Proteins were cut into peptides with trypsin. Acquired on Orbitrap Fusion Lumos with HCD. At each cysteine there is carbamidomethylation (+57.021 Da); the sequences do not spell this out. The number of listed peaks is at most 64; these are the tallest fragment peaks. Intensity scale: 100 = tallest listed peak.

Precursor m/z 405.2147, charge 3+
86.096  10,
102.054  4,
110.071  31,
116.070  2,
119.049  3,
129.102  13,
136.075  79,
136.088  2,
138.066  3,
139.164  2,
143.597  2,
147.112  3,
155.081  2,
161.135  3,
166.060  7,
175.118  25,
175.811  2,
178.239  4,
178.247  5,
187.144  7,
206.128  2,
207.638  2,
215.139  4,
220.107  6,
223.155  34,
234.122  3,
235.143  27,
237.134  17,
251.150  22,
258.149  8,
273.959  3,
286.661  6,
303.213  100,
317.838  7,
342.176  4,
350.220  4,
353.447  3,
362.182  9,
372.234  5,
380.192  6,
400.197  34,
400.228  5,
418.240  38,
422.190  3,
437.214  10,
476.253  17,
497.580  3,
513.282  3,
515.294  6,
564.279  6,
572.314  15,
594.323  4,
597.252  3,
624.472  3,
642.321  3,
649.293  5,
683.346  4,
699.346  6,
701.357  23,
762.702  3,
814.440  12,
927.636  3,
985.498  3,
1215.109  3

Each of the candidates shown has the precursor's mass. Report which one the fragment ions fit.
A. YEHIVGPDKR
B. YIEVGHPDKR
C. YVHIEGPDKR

C, peptide YVHIEGPDKR. Totals of matched b and y ions: 9 for A, 6 for B and 14 for C.

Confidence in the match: very strong, 99%
Annotation:
m/z 175.118: y1+
m/z 303.213: y2+
m/z 418.240: y3+
m/z 515.294: y4+
m/z 258.149: y4++
m/z 572.314: y5+
m/z 286.661: y5++
m/z 701.357: y6+
m/z 814.440: y7+
m/z 476.253: y8++
m/z 317.838: y8+++
m/z 400.197: b3+
m/z 513.282: b4+
m/z 642.321: b5+
m/z 699.346: b6+
m/z 143.597: y2-NH3++
m/z 400.228: y3-H2O+
m/z 683.346: y6-H2O+
m/z 342.176: y6-H2O++
m/z 235.143: a2+
m/z 155.081: int. GP
m/z 223.155: int. HI-CO
m/z 237.134: int. VH
m/z 251.150: int. HI
m/z 350.220: int. VHI
m/z 362.182: int. HIE-H2O
m/z 380.192: int. HIE
m/z 437.214: int. HIEG
m/z 86.096: imm(L/I)
m/z 102.054: imm(E)
m/z 110.071: imm(H)
m/z 136.075: imm(Y)